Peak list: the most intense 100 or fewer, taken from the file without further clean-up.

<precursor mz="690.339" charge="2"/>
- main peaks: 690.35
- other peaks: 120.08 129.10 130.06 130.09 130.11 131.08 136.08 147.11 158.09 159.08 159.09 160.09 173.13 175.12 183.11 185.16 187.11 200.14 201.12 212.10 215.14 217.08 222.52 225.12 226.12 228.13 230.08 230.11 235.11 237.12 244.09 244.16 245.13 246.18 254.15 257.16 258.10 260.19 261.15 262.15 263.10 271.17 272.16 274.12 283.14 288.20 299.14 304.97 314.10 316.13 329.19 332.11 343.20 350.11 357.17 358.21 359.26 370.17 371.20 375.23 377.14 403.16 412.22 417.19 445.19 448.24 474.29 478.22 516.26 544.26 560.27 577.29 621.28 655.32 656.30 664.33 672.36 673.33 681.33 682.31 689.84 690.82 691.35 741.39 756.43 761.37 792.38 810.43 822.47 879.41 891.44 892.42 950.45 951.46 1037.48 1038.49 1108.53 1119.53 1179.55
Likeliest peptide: LSAASASQSVTDSR 99%
Mods: none | Molecular formula: C54H94N18O24 | Explained intensity: 22% | Cleavages seen: 11 of 13 | Protein: Tubulin monoglutamylase TTLL4 (Ttll4, Q80UG8) | Species: Mus musculus | Precursor neutral mass: 1378.663 Da | Order taken from the database: L1-S2, T11-D12
Peak annotations:
y1 175.12
y2 262.15
y10 1037.48
y8 879.41
b2 201.12
b3-H2O 254.15
b2-H2O 183.11
y9 950.45
y6 664.33
y1-NH3 158.09
b3 272.16
a2 173.13
y11 1108.53
y12 1179.55
y7 792.38
int(SAA) 230.11
y10 iso1 1038.49
int(SAA-H2O) 212.10
precursor-H2O^2 681.33
b4 343.20
y5-NH3 560.27
a3 244.16
y5 577.29
y4 478.22
y2-NH3 245.13
y9 iso1 951.46
b5-H2O 412.22

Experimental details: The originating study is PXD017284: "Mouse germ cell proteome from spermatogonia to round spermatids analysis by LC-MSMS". The sample originates from Mus musculus. Lysis in urea/thiourea/SDS buffer, DTT reduction, IAM alkylation, trypsin digestion; high-pH reversed-phase fractionation into five fractions; Ultimate 3000 nanoLC with Q Exactive HF data-dependent MS/MS. Sample details: material: male germ cells; time: round spermatids; fraction: fraction 1. Digestion of the proteins employed trypsin. Instrument and fragmentation method: Q Exactive HF, HCD.